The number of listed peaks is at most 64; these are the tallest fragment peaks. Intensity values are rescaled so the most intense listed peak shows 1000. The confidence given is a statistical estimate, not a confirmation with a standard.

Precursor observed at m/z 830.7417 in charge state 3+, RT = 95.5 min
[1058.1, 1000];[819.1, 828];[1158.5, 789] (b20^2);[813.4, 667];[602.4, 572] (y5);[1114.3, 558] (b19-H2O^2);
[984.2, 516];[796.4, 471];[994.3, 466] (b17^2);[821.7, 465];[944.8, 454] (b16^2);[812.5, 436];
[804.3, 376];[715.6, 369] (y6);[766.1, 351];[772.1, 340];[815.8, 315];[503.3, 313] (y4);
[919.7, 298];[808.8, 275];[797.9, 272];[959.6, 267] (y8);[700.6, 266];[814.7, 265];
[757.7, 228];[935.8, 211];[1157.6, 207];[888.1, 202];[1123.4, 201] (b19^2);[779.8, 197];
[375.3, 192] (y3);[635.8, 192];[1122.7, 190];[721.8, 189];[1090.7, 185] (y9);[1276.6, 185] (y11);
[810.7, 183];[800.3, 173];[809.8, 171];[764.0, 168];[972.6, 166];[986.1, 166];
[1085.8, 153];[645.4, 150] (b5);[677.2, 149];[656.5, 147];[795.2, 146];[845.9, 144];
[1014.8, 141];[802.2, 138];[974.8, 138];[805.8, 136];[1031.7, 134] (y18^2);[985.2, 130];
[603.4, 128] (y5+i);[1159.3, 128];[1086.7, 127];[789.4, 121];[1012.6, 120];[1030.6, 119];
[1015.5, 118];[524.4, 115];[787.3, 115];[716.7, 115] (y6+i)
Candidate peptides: {"K(+58.01)LETDISQIQGEMEDIVQEAR": "65%"}
Precursor neutral mass: 2489.203 Da

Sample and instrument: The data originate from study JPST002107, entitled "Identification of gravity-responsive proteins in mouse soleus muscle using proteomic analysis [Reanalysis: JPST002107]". Source organism: Mus musculus. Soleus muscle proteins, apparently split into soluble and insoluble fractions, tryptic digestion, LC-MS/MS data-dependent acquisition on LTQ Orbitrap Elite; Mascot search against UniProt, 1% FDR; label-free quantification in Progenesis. Digestion: trypsin. Spectra were acquired by CID fragmentation; the instrument was LTQ Orbitrap Elite. Expect fragment mass errors of up to 0.5 m/z.